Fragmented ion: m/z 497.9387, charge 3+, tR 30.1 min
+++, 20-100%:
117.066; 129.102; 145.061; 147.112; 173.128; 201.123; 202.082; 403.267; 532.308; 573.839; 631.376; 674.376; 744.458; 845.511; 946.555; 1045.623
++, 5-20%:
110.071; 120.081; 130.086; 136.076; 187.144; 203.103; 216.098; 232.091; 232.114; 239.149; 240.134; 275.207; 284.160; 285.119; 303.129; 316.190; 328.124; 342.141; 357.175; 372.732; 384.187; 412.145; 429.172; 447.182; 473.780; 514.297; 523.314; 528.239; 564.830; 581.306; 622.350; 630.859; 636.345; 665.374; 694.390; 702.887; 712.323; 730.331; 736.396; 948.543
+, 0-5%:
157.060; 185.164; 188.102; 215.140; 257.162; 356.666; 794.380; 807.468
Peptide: SGSNTVTTLVEQKK (confident)
Mods: none
Theoretical neutral mass: 1490.7940 Da
Mass error: +0.2 ppm
Explained intensity: 85%
Bond coverage: 13 of 13
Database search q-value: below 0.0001
Measured neutral mass: 1490.794 Da
Fragment annotation: 147.112 is y1; 275.207 is y2; 403.267 is y3; 532.308 is y4; 631.376 is y5; 316.190 is y5 2+; 744.458 is y6; 372.732 is y6 2+; 845.511 is y7; 946.555 is y8; 473.780 is y8 2+; 1045.623 is y9; 523.314 is y9 2+; 573.839 is y10 2+; 630.859 is y11 2+; 674.376 is y12 2+; 702.887 is y13 2+; 145.061 is b2; 232.091 is b3; 447.182 is b5; 129.102 is y1-H2O; 130.086 is y1-NH3; 514.297 is y4-H2O; 564.830 is y10-H2O 2+; 622.350 is y11-NH3 2+; 665.374 is y12-H2O 2+; 328.124 is b4-H2O; 429.172 is b5-H2O; 528.239 is b6-H2O; 730.331 is b8-H2O; 117.066 is a2; 173.128 is internal TV-CO; 187.144 is internal TL-CO; 188.102 is internal NT-CO; 201.123 is internal TV; 202.082 is internal SN; 203.103 is internal TT; 215.140 is internal TL; 216.098 is internal NT; 257.162 is internal QK; 285.119 is internal SNT-H2O; 303.129 is internal SNT; 357.175 is internal VEQ

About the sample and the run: The sample was taken from Nasonia vitripennis. Proteolysis: trypsin. Acquisition was done on Q Exactive HF.